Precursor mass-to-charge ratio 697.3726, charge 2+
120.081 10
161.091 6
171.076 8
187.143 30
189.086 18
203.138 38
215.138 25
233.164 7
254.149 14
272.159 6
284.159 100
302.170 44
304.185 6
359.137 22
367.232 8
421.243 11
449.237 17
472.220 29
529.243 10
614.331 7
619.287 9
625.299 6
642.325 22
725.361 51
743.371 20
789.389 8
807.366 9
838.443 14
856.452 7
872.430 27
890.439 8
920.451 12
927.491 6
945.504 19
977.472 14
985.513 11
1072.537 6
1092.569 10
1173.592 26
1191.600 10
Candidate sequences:
  STIFPNM[Oxidation]IGLTIA [very strong]
Molecular formula: C63H104N14O19S
Monoisotopic mass: 1392.7323 Da
Explained intensity: 78%
Bonds covered: 8 of 12
Protein: Small ribosomal subunit protein uS19 (rpsS, P0A7U5)
Position in protein: 38-50
Species: Escherichia coli
Peptide ends: one end was not made by the enzyme
Fragment ions: y2 +IA = 203.138; y3 +T = 304.185; y9 = 945.504; y10 +F = 1092.569; b2 +ST = 189.086; b3 +I = 302.170; b4 +F = 449.237; b7 +PNM[Oxidation] = 807.366; b8 +I = 920.451; b9 +G = 977.472; b11 +LT = 1191.600; y9-H2O = 927.491; b2-H2O = 171.076; b3-H2O = 284.159; b6-H2O = 642.325; b7-CH4SO = 743.371; b8-CH4SO = 856.452; b10-H2O = 1072.537; b11-H2O = 1173.592; a2 = 161.091; a4 = 421.243; internal TI-CO = 187.143; internal TI = 215.138; internal GLT-H2O = 254.149; internal GLT = 272.159; internal PNM[Oxidation] = 359.137; internal PNM[Oxidation]I = 472.220; internal PNM[Oxidation]IG = 529.243; immonium F = 120.081

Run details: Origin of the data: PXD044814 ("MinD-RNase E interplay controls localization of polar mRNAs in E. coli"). In terms of species, the sample is from Escherichia coli. Digest: trypsin. Instrument = Q Exactive Plus. Charge deconvolution was applied to those fragments whose charge was readable.